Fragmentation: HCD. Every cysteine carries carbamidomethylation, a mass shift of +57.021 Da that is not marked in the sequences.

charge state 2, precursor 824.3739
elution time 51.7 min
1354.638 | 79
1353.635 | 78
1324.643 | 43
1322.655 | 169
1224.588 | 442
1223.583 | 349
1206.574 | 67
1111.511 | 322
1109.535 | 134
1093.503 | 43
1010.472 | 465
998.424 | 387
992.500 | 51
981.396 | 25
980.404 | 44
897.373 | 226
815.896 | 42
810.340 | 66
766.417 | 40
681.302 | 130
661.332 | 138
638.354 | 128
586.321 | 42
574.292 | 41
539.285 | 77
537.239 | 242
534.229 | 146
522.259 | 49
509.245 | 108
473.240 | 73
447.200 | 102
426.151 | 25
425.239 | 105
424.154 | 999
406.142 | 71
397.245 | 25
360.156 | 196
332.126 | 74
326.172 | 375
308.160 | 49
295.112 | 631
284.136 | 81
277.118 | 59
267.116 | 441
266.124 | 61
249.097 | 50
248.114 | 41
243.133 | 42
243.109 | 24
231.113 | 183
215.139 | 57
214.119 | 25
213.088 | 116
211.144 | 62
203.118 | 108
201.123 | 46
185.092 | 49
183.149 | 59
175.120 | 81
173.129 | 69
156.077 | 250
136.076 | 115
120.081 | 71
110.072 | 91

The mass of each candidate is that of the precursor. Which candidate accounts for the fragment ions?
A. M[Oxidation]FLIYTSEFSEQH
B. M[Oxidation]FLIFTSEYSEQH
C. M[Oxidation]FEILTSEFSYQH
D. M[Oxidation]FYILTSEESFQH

C, that is, M[Oxidation]FEILTSEFSYQH. Matched fragment ions of the b and y series: 4 for A, 5 for B, 14 for C and 4 for D.

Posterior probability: 99%
Peak labels: {"b3": 424.154, "b2": 295.112, "y10": 1224.588, "a2": 267.116, "y8": 998.424, "y9": 1111.511, "y1": 156.077, "b4": 537.239, "y7": 897.373, "b3-CH4SO": 360.156, "b2-CH4SO": 231.113, "y4": 534.229, "y5": 681.302, "Y immonium": 136.076, "a4": 509.245, "y3": 447.200, "H immonium": 110.072, "y2": 284.136, "y11 13C": 1354.638, "y11": 1353.635, "b4-CH4SO": 473.240, "b3-H2O": 406.142, "F immonium": 120.081, "y10-H2O": 1206.574, "y6": 810.340, "y2-H2O": 266.124, "int. FE": 277.118, "int. LT": 215.139, "y8-H2O": 980.404, "y9-H2O": 1093.503, "int. EI": 243.133, "b5-CH4SO": 586.321, "y8-NH3": 981.396}